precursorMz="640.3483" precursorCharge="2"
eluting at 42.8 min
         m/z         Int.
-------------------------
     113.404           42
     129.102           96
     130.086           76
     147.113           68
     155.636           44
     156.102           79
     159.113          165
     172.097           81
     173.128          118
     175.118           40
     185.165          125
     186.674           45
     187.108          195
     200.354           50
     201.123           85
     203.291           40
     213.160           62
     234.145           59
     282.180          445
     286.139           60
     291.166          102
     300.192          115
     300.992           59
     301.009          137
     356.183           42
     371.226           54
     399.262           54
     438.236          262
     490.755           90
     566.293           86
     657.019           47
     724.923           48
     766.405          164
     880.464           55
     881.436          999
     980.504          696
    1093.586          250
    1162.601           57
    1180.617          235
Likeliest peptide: VSLVDK(lac)QFGSK
Estimated confidence: probable
Molecular formula: C57H94N14O19 | Residues the ladder does not order: none
Matched peaks: 147.113: y1, 234.145: y2, 291.166: y3, 438.236: y4, 566.293: y5, 766.405: y6, 881.436: y7, 980.504: y8, 490.755: y8 2+, 1093.586: y9, 1180.617: y10, 187.108: b2, 300.192: b3, 399.262: b4, 129.102: y1-H2O, 130.086: y1-NH3, 1162.601: y10-H2O, 282.180: b3-H2O, 159.113: a2, 173.128: SL-CO internal, 185.165: LV-CO internal, 201.123: SL internal, 213.160: LV internal

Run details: Sample organism: Frankliniella sp. BIOUG14947-G11. The sample: material: whole insect; extract: anti-lactyllysine immunoaffinity enrichment. Protease used: trypsin. Note that the data were acquired on Q Exactive HF with HCD fragmentation.